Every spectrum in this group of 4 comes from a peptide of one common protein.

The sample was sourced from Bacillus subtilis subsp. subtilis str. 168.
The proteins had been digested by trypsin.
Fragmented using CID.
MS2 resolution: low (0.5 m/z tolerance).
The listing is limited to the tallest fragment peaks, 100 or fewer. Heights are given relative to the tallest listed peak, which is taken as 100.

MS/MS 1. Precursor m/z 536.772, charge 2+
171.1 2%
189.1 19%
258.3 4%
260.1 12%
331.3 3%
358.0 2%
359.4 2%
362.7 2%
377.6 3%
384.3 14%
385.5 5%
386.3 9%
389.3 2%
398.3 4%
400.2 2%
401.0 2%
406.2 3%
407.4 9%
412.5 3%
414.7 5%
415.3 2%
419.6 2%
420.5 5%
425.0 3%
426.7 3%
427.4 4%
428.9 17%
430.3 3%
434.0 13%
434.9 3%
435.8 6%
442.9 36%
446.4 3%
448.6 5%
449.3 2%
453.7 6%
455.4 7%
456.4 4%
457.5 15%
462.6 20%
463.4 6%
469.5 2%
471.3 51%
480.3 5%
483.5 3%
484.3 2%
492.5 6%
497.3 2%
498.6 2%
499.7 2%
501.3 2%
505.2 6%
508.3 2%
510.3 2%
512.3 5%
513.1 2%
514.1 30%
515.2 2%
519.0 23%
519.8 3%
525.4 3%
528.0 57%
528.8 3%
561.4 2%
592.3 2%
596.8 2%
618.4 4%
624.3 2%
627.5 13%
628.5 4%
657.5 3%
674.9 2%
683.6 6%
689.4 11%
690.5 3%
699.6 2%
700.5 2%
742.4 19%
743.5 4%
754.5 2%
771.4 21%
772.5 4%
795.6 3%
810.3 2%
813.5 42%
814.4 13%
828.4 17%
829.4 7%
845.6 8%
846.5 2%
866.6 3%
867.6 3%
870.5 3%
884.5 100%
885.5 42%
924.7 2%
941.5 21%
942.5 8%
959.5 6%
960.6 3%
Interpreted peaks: y2 = 189.1, y3 = 260.1, y4 = 331.3, b3 = 384.3, b3+i = 385.5, b8(2+) = 407.4, a4 = 427.4, b9(2+) = 442.9, y5 = 446.4, b4 = 455.4, b10(2+) or y10-H2O(2+) = 471.3, b5 = 512.3, p-H2O(2+) = 528.0, y7 = 618.4, b6 = 627.5, b6+i = 628.5, y8 = 689.4, y8+i = 690.5, b7 = 742.4, b7+i = 743.5, b8 = 813.5, b8+i = 814.4, y9-NH3 = 828.4, y9-NH3+i = 829.4, y9 = 845.6, y9+i = 846.5, b9 = 884.5, b9+i = 885.5, b10 = 941.5, y10 = 959.5, y10+i = 960.6
Match: INRAGDDAAGL
Match confidence: confident
Next best: nothing close

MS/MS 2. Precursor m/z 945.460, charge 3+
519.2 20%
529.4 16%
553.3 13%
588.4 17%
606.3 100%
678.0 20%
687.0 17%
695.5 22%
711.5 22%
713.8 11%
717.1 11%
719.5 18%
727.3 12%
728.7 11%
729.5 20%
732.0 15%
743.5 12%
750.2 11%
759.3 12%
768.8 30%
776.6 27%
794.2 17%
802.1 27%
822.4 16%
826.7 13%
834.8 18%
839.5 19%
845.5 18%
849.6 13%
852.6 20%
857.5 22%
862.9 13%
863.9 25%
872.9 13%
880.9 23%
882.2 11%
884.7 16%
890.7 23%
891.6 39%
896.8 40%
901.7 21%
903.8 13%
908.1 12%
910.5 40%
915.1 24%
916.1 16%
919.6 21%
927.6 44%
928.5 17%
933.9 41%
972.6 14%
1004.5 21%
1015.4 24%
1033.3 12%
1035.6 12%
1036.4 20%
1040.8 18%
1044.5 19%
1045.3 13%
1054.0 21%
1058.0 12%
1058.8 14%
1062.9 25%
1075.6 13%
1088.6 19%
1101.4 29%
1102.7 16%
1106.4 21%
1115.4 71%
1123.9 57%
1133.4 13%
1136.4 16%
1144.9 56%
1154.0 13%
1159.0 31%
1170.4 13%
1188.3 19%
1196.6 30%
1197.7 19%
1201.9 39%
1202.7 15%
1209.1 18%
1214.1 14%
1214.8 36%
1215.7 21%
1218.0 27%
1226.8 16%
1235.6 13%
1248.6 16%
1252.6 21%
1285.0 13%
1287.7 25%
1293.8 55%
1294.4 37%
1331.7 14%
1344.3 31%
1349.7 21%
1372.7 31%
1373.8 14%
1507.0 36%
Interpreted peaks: y4 = 519.2, b5 = 529.4, y5 = 606.3, b13(2+) = 687.0, b7-H2O = 711.5, y6 = 719.5, b7 = 729.5, y13(2+) = 732.0, b14(2+) = 743.5, y7 = 776.6, b15(2+) = 794.2, b8-H2O = 839.5, b8 = 857.5, y8 = 891.6, b9 or b18(2+) = 972.6, y9 = 1004.5, b20(2+) = 1058.8, b21(2+) = 1115.4, y21(2+) = 1154.0, b22(2+) = 1159.0, b11-H2O = 1196.6, b11-H2O+i = 1197.7, b11 = 1214.8, y22(2+) = 1218.0, y11 = 1248.6, b24(2+) = 1293.8, y24(2+) or y12-H2O = 1331.7, b25(2+) = 1344.3, y12 = 1349.7, b13 = 1372.7, b13+i = 1373.8
Match: ATDLQSIQDEISALTDEIDGISNRTE
Match confidence: confident
Next best: nothing close

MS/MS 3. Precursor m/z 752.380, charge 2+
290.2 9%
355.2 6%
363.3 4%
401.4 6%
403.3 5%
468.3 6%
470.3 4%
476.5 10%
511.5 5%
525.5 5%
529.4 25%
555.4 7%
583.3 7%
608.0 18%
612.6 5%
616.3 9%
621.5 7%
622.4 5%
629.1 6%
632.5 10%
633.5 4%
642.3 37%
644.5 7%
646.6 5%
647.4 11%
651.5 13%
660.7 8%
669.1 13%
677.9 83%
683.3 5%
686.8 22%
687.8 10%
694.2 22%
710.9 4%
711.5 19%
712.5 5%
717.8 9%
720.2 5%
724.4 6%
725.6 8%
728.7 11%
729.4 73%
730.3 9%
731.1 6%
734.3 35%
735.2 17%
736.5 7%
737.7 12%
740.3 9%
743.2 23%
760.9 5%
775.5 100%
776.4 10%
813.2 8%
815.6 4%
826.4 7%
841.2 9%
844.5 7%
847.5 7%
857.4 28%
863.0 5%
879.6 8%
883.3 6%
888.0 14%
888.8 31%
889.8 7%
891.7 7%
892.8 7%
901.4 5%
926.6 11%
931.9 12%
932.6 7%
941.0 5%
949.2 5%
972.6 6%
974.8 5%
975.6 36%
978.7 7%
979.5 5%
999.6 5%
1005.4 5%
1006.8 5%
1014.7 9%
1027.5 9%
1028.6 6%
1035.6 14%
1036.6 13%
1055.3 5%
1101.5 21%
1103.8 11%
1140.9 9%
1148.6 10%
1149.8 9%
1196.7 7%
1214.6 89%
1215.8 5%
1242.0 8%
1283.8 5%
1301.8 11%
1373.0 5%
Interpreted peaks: y3 = 290.2, b4 = 401.4, y4 = 403.3, b5-H2O = 511.5, b5 = 529.4, b6 = 616.3, y6 = 647.4, b7-H2O = 711.5, b7 = 729.4, b7+i = 730.3, y7 = 775.5, y7+i = 776.4, b8 = 857.4, y8 = 888.8, y8+i = 889.8, b9 = 972.6, y9 = 975.6, b10 = 1101.5, y10 = 1103.8, b11-H2O = 1196.7, b11 = 1214.6, b11+i = 1215.8, b12-H2O = 1283.8, b12 = 1301.8
Match: ATDLQSIQDEISAL
Match confidence: confident
Next best: nothing close

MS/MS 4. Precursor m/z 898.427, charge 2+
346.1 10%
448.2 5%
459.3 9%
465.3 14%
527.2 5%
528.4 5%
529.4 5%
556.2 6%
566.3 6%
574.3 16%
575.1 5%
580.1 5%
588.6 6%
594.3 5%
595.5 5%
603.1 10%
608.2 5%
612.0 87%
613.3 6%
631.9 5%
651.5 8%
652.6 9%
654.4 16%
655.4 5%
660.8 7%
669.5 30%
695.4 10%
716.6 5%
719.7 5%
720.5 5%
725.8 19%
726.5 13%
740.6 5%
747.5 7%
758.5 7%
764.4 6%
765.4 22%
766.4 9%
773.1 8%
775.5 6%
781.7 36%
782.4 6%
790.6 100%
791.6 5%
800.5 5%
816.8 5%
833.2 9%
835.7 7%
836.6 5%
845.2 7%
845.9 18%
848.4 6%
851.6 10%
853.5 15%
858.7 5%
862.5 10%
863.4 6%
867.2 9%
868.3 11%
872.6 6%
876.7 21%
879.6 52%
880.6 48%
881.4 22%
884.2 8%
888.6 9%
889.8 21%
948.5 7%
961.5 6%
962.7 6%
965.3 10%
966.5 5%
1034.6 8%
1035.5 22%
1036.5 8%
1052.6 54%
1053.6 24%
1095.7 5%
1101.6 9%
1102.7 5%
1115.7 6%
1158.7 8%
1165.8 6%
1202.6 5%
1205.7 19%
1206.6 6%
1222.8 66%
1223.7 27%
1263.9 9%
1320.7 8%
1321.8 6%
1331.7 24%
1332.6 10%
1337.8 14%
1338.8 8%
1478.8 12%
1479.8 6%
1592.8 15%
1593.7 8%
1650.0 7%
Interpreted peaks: b3 = 346.1, b4 = 459.3, y4 = 465.3, b5-H2O = 556.2, b5 = 574.3, b5+i = 575.1, y5 = 594.3, y11(2+) = 612.0, b6-H2O = 613.3, y12(2+) = 669.5, y6 = 695.4, y13(2+) = 725.8, y14-H2O(2+) = 781.7, y14(2+) = 790.6, y7 = 851.6, p-H2O(2+) = 889.8, y8-NH3 = 948.5, y9-H2O = 1034.6, y9-NH3 = 1035.5, y9-NH3+i = 1036.5, y9 = 1052.6, y9+i = 1053.6, b10 = 1101.6, b10+i = 1102.7, y10 = 1165.8, b11 = 1202.6, y11-NH3 = 1205.7, y11-NH3+i = 1206.6, y11 = 1222.8, y11+i = 1223.7, y12-NH3 = 1320.7, y12-NH3+i = 1321.8, b12 = 1331.7, b12+i = 1332.6, y12 = 1337.8, y12+i = 1338.8, b13 = 1478.8, b13+i = 1479.8, b14 = 1592.8, b14+i = 1593.7
Match: TDEIDGISNRTEFNGK
Match confidence: confident
Next best: nothing close

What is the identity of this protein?
Flagellin (hag, P02968).

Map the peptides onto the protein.
INRAGDDAAGL (36-46), ATDLQSIQDEISAL (106-119), ATDLQSIQDEISALTDEIDGISNRTE (106-131), TDEIDGISNRTEFNGK (120-135).

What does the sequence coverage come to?
41 of the 304 residues, or 13%.